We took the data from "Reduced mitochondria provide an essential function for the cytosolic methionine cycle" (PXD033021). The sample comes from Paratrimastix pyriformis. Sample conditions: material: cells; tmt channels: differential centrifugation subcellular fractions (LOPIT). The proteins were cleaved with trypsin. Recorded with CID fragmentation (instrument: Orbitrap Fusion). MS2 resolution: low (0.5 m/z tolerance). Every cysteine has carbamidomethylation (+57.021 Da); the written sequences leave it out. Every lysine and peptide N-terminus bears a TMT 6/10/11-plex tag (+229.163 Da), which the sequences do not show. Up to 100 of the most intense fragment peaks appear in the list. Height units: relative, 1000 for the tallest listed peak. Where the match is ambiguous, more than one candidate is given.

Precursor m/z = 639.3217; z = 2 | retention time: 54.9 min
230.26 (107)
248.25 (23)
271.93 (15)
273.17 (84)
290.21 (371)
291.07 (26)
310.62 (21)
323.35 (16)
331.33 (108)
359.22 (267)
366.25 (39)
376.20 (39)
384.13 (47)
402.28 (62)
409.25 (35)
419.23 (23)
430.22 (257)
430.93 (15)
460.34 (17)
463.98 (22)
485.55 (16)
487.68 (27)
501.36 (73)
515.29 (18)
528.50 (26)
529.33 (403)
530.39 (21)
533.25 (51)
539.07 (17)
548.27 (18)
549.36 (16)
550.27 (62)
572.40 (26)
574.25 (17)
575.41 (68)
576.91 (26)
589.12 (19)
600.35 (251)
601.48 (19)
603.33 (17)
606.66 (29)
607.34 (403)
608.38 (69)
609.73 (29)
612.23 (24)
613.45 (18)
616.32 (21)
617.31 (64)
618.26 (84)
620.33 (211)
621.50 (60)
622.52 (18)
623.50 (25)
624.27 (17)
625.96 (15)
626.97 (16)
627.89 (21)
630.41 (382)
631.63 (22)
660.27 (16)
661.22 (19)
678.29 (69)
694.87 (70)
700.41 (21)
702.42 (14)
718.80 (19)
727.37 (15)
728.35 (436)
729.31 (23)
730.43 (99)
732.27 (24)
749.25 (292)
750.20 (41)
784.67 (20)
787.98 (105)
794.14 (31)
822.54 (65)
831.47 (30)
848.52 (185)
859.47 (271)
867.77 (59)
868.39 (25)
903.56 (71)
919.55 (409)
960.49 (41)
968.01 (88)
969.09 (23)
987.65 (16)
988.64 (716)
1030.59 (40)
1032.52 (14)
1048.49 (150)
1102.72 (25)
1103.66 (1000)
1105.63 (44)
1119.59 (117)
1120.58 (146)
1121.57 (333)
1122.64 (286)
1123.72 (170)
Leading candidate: EAVAQMEDR
Posterior probability: 99%
Alternatives: none close
Error: +0.3 ppm | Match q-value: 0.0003 | Protein: Alpha-actinin A (PAPYR_10900, A0ABQ8U4V7) | Location: 270-278 | Protein's organism: Paratrimastix pyriformis | Neutral mass: 1276.629 Da | Order taken from the database: none
Peak annotations: y2 (290.21), y3 (419.23), y4 (550.27), y5 (678.29), y6 (749.25), y7 (848.52), y8 (919.55), b1 (359.22), b2 (430.22), b3 (529.33), b4 (600.35), b5 (728.35), b6 (859.47), b7 (988.64), b8 (1103.66), y2-NH3 (273.17), y4-NH3 (533.25), y6-NH3 (732.27), a1 (331.33), a3 (501.36), a4 (572.40), precursor-H2O^2+ (630.41), b3 iso1 (530.39), b4 iso1 (601.48), b5 iso1 (729.31), y6 iso1 (750.20)